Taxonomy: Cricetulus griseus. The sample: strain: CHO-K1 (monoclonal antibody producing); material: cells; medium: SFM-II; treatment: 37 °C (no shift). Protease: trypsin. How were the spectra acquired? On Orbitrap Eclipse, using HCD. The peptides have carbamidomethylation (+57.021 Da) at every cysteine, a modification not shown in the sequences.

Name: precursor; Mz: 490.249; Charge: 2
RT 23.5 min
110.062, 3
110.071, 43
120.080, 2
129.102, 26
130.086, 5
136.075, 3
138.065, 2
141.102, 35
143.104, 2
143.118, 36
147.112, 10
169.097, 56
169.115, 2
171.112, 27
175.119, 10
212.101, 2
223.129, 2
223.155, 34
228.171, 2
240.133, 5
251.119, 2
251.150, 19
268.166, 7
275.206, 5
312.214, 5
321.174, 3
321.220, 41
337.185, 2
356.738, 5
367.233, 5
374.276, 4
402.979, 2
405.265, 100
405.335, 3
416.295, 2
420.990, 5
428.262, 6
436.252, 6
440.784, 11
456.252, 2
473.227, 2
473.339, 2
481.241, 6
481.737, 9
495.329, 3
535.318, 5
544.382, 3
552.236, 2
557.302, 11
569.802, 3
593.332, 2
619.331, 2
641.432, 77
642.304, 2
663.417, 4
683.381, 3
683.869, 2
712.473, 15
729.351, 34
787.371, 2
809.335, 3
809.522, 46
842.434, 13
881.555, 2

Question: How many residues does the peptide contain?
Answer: Number of residues: 9.

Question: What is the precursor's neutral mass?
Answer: 978.483 Da, obtained as 2 × (m/z − 1.00728).

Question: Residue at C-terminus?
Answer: Arginine, R.

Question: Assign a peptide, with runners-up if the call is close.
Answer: HIGDEPVGR
How sure: 98%

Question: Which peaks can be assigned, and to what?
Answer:
110.07 → imm H
175.12 → y1
212.10 → b4++
223.16 → a2
251.15 → b2
428.26 → y4
481.24 → prec-H2O++
481.74 → prec-NH3++
552.24 → b5
557.30 → y5
729.35 → y7
787.37 → b8-H2O
842.43 → y8

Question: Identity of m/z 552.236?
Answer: Ion b5 is the peak at m/z 552.236: the first 5 residues (HIGDE), charge 1+.

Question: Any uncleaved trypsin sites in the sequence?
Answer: No site was missed.

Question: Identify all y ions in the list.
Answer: y1, y4, y5, y7 and y8.